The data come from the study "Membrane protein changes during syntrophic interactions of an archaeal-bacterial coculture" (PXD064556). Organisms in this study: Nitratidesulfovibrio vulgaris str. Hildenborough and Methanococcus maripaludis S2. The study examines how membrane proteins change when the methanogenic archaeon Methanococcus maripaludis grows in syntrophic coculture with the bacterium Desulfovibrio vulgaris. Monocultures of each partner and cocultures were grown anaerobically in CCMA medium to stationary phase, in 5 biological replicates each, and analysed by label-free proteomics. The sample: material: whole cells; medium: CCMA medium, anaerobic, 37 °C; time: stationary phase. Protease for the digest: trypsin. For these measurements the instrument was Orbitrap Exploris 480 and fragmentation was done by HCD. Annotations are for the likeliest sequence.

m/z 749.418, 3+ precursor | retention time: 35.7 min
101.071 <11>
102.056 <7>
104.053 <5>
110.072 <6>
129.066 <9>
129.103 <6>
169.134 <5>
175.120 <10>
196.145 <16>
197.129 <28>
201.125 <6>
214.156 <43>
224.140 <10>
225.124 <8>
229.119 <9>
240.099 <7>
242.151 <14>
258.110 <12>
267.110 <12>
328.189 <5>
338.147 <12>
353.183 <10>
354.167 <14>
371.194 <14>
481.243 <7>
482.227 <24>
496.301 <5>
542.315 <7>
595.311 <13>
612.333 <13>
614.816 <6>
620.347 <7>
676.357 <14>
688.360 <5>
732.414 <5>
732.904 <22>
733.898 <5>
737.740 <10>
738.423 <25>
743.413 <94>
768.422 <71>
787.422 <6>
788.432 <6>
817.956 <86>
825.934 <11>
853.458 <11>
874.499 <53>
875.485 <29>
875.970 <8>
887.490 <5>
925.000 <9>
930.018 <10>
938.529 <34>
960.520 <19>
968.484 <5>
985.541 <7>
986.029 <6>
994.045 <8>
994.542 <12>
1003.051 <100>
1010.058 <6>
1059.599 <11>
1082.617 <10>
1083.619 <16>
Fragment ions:
ion	m/z
a1	101.071
Imm-E	102.056
Imm-H	110.072
y1	175.120
a2	214.156
b2-H2O	224.140
b2-NH3	225.124
int EQ-H2O	240.099
b2	242.151
int EQ	258.110
b3-H2O	353.183
b3-NH3	354.167
b3	371.194
b4-H2O	481.243
b4-NH3	482.227
y4	496.301
b5-NH3	595.311
b5	612.333
y11 2+	676.357
y12 2+	732.904
y6	738.423
parent-H2O 3+	743.413
y13 2+	768.422
y14 2+	817.956
y7	853.458
y15 2+	874.499
b15 2+	875.970
y16-NH3 2+	930.018
y16 2+	938.529
y8	968.484
y17-H2O 2+	994.045
y17-NH3 2+	994.542
y17 2+	1003.051
y18 2+	1059.599
Rank 1: QIEQLVALQRVDDEIHAIR 0.99
Modifications: none | Elemental formula: C97H164N30O31 | Theoretical neutral mass: 2245.2179 Da | Matched intensity: 73% | Bond coverage: 13 of 18 | Order taken from the database: Q9-V11, E14-I15, H16-I18
Likely also present: EHAPIAILGAGMPVVVAHSFAR, 3+, precursor 748.41. Ions: b2 267.110, b3 338.147, y6 688.360, y7 787.422, y10 1082.617